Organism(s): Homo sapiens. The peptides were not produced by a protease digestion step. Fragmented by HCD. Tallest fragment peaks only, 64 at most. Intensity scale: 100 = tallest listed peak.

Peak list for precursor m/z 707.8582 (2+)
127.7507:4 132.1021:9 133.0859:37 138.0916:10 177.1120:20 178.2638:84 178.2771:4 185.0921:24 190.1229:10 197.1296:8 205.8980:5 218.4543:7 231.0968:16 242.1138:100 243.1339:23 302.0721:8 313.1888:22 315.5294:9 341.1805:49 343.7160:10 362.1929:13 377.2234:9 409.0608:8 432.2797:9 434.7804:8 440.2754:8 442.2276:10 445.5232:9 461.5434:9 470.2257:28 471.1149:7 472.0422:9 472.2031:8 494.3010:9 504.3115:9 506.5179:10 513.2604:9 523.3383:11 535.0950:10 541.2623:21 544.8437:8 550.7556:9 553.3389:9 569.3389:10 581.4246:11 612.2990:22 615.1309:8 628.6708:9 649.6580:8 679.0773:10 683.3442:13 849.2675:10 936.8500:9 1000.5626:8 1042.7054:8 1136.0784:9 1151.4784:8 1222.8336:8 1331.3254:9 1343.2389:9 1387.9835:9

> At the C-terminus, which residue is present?
That is leucine or isoleucine (L/I).

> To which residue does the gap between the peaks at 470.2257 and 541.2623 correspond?
Delta = 71.0366; match: alanine (A) (residue mass 71.0371).

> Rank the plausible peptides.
{"[+42.0106]-AAGVEAAAEVAATEI": "99%"}

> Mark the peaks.
132.1021,y1
362.1929,y3
185.0921,b2
242.1138,b3
341.1805,b4
470.2257,b5
541.2623,b6
612.2990,b7
243.1339,y2-H2O
313.1888,a4
442.2276,a5

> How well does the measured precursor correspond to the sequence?
Error +2.2 ppm vs. calculated m/z 707.8566.

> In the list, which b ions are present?
b2, b3, b4, b5, b6 and b7.

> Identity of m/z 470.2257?
m/z 470.2257: b5, the first 5 residues (AAGVE), charge 1+.